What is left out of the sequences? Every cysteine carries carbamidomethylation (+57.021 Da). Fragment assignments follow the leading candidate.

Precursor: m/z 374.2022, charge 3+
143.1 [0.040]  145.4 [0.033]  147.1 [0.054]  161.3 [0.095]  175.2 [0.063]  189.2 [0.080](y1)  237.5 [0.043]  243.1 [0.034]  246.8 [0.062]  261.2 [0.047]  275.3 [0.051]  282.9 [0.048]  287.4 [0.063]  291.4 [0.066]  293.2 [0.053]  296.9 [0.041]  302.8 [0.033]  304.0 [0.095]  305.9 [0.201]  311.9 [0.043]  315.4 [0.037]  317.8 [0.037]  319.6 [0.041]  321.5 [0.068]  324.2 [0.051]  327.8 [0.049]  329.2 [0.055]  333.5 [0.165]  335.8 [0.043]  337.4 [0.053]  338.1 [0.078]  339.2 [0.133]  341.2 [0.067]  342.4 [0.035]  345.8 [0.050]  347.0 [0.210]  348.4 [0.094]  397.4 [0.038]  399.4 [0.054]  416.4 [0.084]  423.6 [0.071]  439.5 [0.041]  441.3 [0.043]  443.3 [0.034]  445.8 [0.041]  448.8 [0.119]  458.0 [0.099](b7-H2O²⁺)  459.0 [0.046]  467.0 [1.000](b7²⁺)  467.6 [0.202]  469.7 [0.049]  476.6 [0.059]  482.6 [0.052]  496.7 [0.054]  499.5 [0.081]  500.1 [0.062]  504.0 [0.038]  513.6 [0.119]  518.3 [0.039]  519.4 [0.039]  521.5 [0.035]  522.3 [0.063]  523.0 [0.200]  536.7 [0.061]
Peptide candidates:
1. [Acetyl]-RKCNALFK[Acetyl] (60%)
2. RK[Acetyl]CNALFK[Acetyl] (35%)
Measured neutral mass: 1119.585 Da

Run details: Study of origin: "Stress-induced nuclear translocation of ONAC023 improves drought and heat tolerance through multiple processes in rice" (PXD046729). The biological source of the sample is Oryza sativa. Recorded for this sample: strain: Zhonghua 11 (japonica); material: seedlings; extract: anti-FLAG immunoprecipitation, in-gel trypsin digest. The data come from LTQ Orbitrap Velos. Low-resolution MS/MS; allow 0.5 m/z on fragment masses.